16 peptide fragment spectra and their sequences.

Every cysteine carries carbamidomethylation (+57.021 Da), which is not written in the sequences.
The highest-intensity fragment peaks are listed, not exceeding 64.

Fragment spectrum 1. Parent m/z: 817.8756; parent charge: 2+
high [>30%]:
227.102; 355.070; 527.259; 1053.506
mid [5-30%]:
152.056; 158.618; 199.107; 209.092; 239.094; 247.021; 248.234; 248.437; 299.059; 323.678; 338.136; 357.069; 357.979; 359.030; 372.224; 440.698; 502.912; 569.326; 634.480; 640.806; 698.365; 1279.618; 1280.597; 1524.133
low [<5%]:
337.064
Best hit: EPEPEPEEEPEPVK
Certainty: very likely, 90%
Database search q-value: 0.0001
Protein match: Protein PFC0760c-like (CELE_T12D8.9, G5EFT0)
Labelled peaks:
ion	m/z
a2	199.107
b2-H2O	209.092
b2	227.102
b3-H2O	338.136
y9^2	527.259
y5	569.326
y6	698.365
y9	1053.506
y11	1279.618

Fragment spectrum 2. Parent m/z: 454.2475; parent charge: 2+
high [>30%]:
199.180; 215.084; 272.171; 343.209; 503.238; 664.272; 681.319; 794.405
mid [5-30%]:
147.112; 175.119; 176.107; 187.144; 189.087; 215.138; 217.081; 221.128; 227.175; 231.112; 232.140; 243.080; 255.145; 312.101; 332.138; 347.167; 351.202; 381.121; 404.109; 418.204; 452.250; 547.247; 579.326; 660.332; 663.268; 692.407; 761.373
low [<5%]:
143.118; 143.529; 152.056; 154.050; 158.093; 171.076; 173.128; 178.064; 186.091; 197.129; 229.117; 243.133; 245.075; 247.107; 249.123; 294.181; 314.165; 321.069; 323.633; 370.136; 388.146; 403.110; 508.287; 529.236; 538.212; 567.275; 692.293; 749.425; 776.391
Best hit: LLNDTGFK
Certainty: near certain, 99%
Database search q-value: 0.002
Protein match: Cyclin-dependent kinase 11.1 (cdk-11.1, Q09437)
Labelled peaks:
ion	m/z
y1	147.112
a2	199.180
b2	227.175
y2	294.181
y3	351.202
internal-NDTG	388.146
y4	452.250
y5	567.275
y6	681.319
y7-H2O	776.391
y7	794.405

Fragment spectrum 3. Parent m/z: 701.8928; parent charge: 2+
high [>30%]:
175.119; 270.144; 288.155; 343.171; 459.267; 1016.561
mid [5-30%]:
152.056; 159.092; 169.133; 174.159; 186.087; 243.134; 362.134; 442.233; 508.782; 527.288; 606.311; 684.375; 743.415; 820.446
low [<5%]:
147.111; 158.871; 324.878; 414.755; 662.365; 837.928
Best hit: SSLVPVTISVASDK
Certainty: very likely, 90%
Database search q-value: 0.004
Protein match: Serine/threonine-protein kinase VRK1 (vrk-1, Q19848)
Labelled peaks:
ion	m/z
y1	147.111
b3-H2O	270.144
b3	288.155
y10^2	508.782
y6	606.311
y8	820.446
y10	1016.561

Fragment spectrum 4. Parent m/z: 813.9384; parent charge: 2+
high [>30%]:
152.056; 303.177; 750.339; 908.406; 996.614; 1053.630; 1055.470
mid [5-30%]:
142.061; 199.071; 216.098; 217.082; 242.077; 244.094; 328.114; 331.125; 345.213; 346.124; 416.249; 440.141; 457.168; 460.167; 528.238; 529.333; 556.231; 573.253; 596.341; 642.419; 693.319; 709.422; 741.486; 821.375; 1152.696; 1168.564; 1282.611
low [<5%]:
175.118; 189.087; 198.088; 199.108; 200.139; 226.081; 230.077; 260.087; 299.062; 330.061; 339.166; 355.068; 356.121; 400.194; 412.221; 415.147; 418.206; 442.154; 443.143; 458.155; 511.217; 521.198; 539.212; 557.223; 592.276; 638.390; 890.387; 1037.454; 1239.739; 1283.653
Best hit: TNDGSVGPSAVIIAPTK
Certainty: near certain, 99%
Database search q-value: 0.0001
Protein match: RNA helicase (C24H12.4, O17157)
Labelled peaks:
ion	m/z
b2-H2O	198.088
b2-NH3	199.071
b2	216.098
internal-DGS-H2O	242.077
internal-DGS	260.087
b3	331.125
y3	345.213
y4	416.249
b5-H2O	457.168
b5-NH3	458.155
y5	529.333
b6-H2O	556.231
b6-NH3	557.223
y6	642.419
y7	741.486
y10	996.614
y11	1053.630
y12	1152.696
y13	1239.739

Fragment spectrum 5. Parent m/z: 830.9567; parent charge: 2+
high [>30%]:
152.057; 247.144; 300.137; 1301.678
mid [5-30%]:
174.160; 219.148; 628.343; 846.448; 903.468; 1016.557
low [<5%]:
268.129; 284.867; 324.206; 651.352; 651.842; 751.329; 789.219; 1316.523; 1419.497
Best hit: VFIPSTIGAFGPTTPR
Certainty: very likely, 90%
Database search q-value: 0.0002
Protein match: L-threonine 3-dehydrogenase, mitochondrial (CELE_F08F3.4, Q22945)
Labelled peaks:
ion	m/z
a2	219.148
b2	247.144
y6	628.343
y13^2	651.352
y8	846.448
y9	903.468
y10	1016.557
y13	1301.678

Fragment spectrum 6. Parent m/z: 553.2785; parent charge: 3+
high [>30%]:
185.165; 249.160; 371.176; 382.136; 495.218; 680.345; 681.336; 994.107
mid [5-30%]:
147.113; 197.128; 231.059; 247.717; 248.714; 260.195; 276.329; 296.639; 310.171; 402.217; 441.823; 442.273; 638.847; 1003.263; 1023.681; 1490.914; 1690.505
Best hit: DHEIPVSSIPCLYK
Certainty: very likely, 90%
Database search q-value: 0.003
Protein match: DRBM domain-containing protein (pash-1, U4PRH5)
Labelled peaks:
ion	m/z
y1	147.113
b5^2	296.639
y2	310.171
internal-IPC	371.176
b3	382.136
b4	495.218
y11^2	638.847
y5	680.345

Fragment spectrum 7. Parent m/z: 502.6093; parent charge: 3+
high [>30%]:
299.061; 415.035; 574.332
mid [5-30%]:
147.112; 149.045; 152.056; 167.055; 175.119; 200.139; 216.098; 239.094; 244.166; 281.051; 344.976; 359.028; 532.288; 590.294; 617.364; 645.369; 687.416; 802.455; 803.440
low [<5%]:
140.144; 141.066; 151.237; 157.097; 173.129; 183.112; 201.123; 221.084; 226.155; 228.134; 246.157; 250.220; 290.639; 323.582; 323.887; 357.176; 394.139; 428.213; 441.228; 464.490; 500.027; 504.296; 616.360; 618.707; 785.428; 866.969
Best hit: FREVLASINTMPK
Certainty: very likely, 90%
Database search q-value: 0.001
Protein match: DUF4806 domain-containing protein (C28C12.12, Q95QT5)
Labelled peaks:
ion	m/z
y1	147.112
y2-H2O	226.155
y2	244.166
b4	532.288
y5	590.294
b5	645.369
b7-H2O	785.428
b7	803.440

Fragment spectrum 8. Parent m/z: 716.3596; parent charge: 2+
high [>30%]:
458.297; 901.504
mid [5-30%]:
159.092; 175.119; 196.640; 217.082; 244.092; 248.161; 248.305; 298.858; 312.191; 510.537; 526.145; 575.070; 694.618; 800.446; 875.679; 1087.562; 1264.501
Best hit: AGDTWTDNLPLTK
Certainty: near certain, 99%
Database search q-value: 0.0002
Protein match: RTP1_C1 domain-containing protein (ekl-6, Q22528)
Labelled peaks:
ion	m/z
W immonium	159.092
internal-DT	217.082
b3	244.092
y2	248.161
internal-PLT	312.191
y4	458.297
y7	800.446
y8	901.504
y9	1087.562

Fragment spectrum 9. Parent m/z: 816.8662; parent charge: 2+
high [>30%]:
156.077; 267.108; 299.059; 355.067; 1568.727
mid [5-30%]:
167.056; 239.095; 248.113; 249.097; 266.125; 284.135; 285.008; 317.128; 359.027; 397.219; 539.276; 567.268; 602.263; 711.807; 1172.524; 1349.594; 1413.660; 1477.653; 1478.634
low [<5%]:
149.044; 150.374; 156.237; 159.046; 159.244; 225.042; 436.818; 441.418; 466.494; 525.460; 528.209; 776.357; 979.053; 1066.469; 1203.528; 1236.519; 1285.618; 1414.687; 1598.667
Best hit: VGCLHGNTM[Oxidation]SYIQH
Certainty: very likely, 90%
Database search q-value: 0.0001
Protein match: Candidate secreted effector protein (y62h9a.3, Q9XWT5)
Labelled peaks:
ion	m/z
y1	156.077
y2-H2O	266.125
y2-NH3	267.108
y2	284.135
b3	317.128
y3	397.219
a5	539.276
b5	567.268
y10^2	602.263
y9	1066.469
y10	1203.528
b11	1236.519
b12	1349.594
b13-CH4SO	1413.660
b13	1477.653

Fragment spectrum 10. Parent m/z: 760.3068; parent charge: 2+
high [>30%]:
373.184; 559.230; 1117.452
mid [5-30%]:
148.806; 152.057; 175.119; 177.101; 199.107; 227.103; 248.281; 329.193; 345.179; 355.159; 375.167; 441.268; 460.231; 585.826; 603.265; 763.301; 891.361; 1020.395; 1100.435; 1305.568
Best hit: [Gln->pyro-Glu]-QSGFPEQCNCGPR
Certainty: near certain, 99%
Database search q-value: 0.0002
Protein match: Nematode cuticle collagen N-terminal domain-containing protein (col-140, Q19813)
Labelled peaks:
ion	m/z
y1	175.119
internal-PE-CO	199.107
internal-PE	227.103
y3	329.193
internal-PEQ	355.159
y9^2	559.230
y5	603.265
y6	763.301
y7	891.361
y8	1020.395
y9-NH3	1100.435
y9	1117.452

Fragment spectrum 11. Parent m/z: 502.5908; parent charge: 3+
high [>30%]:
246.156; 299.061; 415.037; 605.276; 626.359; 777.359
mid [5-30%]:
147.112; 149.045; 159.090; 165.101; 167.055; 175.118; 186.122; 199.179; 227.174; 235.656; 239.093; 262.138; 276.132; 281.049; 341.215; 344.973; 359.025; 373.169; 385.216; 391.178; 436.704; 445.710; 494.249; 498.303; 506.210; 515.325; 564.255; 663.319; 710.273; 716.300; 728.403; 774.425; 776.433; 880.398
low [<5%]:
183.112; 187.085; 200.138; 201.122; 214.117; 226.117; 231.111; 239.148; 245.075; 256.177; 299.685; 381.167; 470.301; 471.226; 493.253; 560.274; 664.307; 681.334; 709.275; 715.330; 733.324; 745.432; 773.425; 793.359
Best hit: VRELQFQVDEDK
Certainty: near certain, 99%
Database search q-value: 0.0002
Protein match: Myosin-4 (unc-54, P02566)
Labelled peaks:
ion	m/z
y1	147.112
y3-H2O^2	187.085
b2-NH3	239.148
b2	256.177
y2	262.138
y3-H2O	373.169
b3	385.216
y3	391.178
b4	498.303
y4	506.210
y5	605.276
b5	626.359
y6-H2O	715.330
y6-NH3	716.300
y6	733.324
a6	745.432
b6	773.425
y7	880.398

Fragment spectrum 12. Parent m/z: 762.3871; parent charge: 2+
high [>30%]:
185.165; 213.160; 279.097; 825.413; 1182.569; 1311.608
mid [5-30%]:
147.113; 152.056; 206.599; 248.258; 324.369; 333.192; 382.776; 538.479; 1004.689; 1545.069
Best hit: VLEDEIYCEIIK
Certainty: very likely, 90%
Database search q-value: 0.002
Protein match: KRR1 small subunit processome component (krr-1, O16311)
Labelled peaks:
ion	m/z
y1	147.113
a2	185.165
b2	213.160
y6	825.413
y9	1182.569
y10	1311.608

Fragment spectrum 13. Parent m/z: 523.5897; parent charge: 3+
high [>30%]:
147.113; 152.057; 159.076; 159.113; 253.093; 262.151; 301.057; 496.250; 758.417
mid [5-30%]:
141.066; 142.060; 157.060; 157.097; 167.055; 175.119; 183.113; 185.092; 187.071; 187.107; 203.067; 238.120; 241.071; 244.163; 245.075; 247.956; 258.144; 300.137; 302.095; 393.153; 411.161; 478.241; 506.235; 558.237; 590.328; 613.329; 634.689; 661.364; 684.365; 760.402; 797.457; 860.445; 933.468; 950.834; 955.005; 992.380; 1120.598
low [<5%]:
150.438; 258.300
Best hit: DADEQNVLAHVTEK
Certainty: very likely, 90%
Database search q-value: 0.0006
Protein match: Similar to Transporter Of divalent Cations (toc-1, Q45EL5)
Labelled peaks:
ion	m/z
y1	147.113
a2	159.076
b2	187.071
y2-H2O	258.144
b3	302.095
y5	613.329
y6	684.365
y7	797.457
y10-H2O	1120.598

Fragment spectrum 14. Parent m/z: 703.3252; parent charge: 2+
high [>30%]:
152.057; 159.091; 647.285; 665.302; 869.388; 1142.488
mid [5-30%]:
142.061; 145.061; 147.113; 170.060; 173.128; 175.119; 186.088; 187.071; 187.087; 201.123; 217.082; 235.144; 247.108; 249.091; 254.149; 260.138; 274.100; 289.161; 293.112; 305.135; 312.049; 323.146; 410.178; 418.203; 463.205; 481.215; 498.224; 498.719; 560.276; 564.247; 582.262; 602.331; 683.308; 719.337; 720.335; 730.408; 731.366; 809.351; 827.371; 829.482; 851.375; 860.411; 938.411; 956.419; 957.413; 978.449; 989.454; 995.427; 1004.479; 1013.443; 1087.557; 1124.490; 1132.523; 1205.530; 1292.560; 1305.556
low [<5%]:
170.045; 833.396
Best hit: LSSEEEEALENR
Certainty: very likely, 90%
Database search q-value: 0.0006
Protein match: Death domain-containing protein (thoc-1, Q9N5E3)
Labelled peaks:
ion	m/z
a2	173.128
y1	175.119
b2	201.123
y2	289.161
y3	418.203
y5	602.331
y6	731.366
y7	860.411
y8	989.454
y10	1205.530
y11	1292.560

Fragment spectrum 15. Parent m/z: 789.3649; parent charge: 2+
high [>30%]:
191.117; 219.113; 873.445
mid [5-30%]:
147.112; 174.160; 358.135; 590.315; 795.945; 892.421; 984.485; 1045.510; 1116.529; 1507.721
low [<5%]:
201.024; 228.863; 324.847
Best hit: FAENDQPWSENIK
Certainty: very likely, 90%
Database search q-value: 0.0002
Protein match: Vitellogenin-6 (vit-6, P18948)
Labelled peaks:
ion	m/z
y1	147.112
a2	191.117
b2	219.113
internal-NDQ	358.135
y5	590.315
y7	873.445
y8-NH3	984.485
y9	1116.529

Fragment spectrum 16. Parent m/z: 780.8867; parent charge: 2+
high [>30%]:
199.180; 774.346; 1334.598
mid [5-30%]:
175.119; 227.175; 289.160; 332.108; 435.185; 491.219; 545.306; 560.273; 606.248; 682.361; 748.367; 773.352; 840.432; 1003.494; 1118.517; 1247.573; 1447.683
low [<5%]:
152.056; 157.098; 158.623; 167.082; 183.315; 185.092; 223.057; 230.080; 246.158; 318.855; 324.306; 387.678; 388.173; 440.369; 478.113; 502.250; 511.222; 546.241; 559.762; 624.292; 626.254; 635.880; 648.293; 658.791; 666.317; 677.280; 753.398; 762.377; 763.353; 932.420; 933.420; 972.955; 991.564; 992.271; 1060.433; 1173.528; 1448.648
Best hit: ILSEDYSAHQIER
Certainty: near certain, 99%
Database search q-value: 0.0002
Protein match: Vitellogenin-1 (vit-1, P55155)
Labelled peaks:
ion	m/z
y1	175.119
a2	199.180
b2	227.175
internal-SED	332.108
y8^2	502.250
y4	545.306
y9^2	559.762
y10^2	624.292
y11-H2O^2	658.791
y5	682.361
y6	753.398
y7	840.432
y8	1003.494
y9	1118.517
y10	1247.573
y11	1334.598
y12	1447.683

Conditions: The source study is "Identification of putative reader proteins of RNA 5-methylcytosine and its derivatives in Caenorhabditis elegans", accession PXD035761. This sample is of Caenorhabditis elegans origin. The peptides result from digestion with trypsin. Instrument of acquisition: Q Exactive. These are deconvoluted peaks, so an ion of higher charge, the precursor included, can appear at its 1+ m/z.